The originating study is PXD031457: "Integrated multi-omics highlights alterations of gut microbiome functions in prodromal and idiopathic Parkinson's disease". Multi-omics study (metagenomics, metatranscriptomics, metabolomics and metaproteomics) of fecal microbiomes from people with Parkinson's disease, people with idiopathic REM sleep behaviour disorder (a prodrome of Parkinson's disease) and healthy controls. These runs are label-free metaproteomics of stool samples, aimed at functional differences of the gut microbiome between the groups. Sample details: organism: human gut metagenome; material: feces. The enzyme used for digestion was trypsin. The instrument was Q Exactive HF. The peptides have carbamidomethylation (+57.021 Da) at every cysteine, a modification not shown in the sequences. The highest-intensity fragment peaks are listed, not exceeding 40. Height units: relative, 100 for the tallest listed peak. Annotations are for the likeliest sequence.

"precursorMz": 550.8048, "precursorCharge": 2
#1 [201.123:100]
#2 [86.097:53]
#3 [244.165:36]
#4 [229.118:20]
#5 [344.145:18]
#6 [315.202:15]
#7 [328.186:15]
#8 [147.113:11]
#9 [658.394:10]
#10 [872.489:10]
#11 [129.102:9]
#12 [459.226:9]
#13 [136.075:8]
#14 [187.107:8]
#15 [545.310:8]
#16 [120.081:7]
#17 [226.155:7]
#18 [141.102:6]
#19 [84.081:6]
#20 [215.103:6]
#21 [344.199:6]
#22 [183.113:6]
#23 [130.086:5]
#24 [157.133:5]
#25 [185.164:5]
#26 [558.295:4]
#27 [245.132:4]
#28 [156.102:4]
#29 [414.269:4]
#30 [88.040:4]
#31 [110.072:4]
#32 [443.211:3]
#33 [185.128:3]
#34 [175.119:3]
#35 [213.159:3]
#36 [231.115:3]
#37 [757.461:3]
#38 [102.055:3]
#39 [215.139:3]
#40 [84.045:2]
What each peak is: 84.081 [immonium K-NH3], 86.097 [immonium L/I], 88.040 [a1+], 129.102 [y1-H2O+], 130.086 [y1-NH3+], 147.113 [y1+], 185.164 [VI-CO internal], 187.107 [DV-CO internal], 201.123 [a2+], 213.159 [VI internal], 215.103 [DV internal], 226.155 [y2-H2O+], 229.118 [b2+], 231.115 [MV internal], 244.165 [y2+], 245.132 [IM internal], 315.202 [y3+], 328.186 [IDV internal], 344.145 [b3+], 344.199 [VIM internal], 414.269 [y4+], 443.211 [b4+], 459.226 [DVIM internal], 545.310 [y5+], 658.394 [y6+], 757.461 [y7+], 872.489 [y8+]
Matches: {"DIDVIMVAPK": "99%"}
PTMs: none
Elemental formula: C49H85N11O15S
Intensity explained: 87%
Cleavages seen: 8 of 9
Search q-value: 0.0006
Order not shown by the fragments: D1-I2